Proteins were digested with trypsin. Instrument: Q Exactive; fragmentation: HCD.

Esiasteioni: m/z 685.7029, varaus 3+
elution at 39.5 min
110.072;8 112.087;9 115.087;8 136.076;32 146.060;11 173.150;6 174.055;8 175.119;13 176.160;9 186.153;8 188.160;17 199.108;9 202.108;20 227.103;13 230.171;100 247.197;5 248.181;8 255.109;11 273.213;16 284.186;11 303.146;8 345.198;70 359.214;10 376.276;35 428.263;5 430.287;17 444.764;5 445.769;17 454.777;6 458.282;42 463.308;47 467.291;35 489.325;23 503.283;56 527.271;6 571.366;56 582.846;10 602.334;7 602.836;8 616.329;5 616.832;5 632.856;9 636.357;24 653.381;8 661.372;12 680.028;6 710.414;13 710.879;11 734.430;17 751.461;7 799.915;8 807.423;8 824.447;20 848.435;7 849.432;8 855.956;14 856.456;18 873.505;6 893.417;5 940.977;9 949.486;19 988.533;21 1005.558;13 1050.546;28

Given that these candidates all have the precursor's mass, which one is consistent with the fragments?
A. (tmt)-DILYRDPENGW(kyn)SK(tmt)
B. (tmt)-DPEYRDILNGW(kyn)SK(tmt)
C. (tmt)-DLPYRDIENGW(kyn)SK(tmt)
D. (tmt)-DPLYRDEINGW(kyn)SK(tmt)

A, which is (tmt)-DILYRDPENGW(kyn)SK(tmt). Matched b and y ions stand at 14 for A, 10 for B, 9 for C and 9 for D.

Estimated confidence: highly likely, 90%
Annotated peaks: 376.276 y1, 463.308 y2, 653.381 y3, 824.447 y5, 1050.546 y7, 855.956 y12^2, 345.198 b1, 458.282 b2, 571.366 b3, 734.430 b4, 445.769 b5^2, 1005.558 b6, 503.283 b6^2, 616.329 b8^2, 636.357 y3-NH3, 807.423 y5-NH3, 873.505 b5-NH3, 988.533 b6-NH3, 430.287 a2, 680.028 p-NH3^3, 199.108 int. PE-CO, 227.103 int. PE, 112.087 imm R-NH3, 136.076 imm Y, 230.171 tag ion, 616.832 b8^2 isotope, 856.456 y12^2 isotope